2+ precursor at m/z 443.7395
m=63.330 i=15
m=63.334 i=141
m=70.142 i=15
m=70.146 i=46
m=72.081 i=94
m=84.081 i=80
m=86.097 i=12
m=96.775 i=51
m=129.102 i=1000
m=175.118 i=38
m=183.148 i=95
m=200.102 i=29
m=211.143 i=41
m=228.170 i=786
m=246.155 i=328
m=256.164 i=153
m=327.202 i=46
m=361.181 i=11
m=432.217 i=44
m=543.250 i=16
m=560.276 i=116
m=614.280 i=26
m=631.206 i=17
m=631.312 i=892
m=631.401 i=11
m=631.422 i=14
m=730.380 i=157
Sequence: [+57.0215]-VVAQADAR (0.85)
Calculated monoisotopic mass: 885.4668 Da | Precursor error: -2.7 ppm | Bond coverage: 7 of 7 | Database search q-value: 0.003
Annotated peaks: 72.081 -> imm. V; 129.102 -> a1; 175.118 -> y1; 200.102 -> internal AQ; 228.170 -> a2; 246.155 -> y2; 256.164 -> b2; 327.202 -> b3; 361.181 -> y3; 432.217 -> y4; 543.250 -> y5-NH3; 560.276 -> y5; 614.280 -> y6-NH3; 631.312 -> y6; 730.380 -> y7

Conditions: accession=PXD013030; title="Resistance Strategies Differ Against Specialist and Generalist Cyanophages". The sample: organism: Synechococcus; treatment: cyanophage infection. For digestion, trypsin was used. MS instrument: Q Exactive | fragmentation: HCD.